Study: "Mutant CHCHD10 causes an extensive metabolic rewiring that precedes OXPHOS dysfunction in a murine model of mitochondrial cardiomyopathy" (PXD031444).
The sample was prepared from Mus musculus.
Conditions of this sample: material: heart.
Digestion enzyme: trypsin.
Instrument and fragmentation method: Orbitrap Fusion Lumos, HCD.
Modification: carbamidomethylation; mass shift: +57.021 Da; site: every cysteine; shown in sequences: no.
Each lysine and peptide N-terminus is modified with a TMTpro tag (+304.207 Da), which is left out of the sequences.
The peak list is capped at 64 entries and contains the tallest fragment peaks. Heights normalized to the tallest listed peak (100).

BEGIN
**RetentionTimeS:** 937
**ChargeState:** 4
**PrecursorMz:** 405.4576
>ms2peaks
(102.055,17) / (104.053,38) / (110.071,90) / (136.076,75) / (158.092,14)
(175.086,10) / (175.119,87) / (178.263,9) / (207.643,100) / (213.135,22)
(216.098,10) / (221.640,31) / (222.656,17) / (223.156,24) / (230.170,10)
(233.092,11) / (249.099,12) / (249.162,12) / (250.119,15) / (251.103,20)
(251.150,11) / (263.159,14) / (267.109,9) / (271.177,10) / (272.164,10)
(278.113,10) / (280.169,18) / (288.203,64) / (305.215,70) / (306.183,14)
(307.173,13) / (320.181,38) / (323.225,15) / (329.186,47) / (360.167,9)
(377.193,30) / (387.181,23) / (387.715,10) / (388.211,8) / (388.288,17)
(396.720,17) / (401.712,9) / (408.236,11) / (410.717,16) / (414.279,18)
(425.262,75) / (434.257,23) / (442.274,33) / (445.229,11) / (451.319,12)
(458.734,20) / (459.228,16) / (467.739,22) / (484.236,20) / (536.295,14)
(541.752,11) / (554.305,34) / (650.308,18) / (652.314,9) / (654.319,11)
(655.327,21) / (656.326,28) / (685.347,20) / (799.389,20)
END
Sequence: HTNYNMEHIR
Match probability: 99%
Next best: none
Mods: only the fixed ones
Formula: C63[13C]7H108N20[15N]2O20S
Monoisotopic mass: 1617.8006 Da
Intensity explained: 66%
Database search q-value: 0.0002
Source protein: Alpha-actinin-1 (Actn1, Q7TPR4)
Residues: 705-714
Protein's organism: Mus musculus
Precursor neutral mass: 1617.801 Da
Stretches of unproven order: none
Fragment matches:
175.12	y_1
288.20	y_2
425.26	y_3
213.14	y_3^2
554.31	y_4
685.35	y_5
799.39	y_6
442.27	b_1
221.64	b_1^2
272.16	b_2^2
329.19	b_3^2
410.72	b_4^2
467.74	b_5^2
158.09	y_1-NH3
271.18	y_2-NH3
408.24	y_3-NH3
536.30	y_4-H2O
263.16	b_2-H2O^2
320.18	b_3-H2O^2
401.71	b_4-H2O^2
458.73	b_5-H2O^2
459.23	b_5-NH3^2
414.28	a_1
216.10	internal TN
223.16	internal HI-CO
249.10	internal EH-H2O
250.12	internal NY-CO
251.15	internal HI
267.11	internal EH
278.11	internal NY
102.06	imm(E)
104.05	imm(M)
110.07	imm(H)
136.08	imm(Y)
305.22	whole tag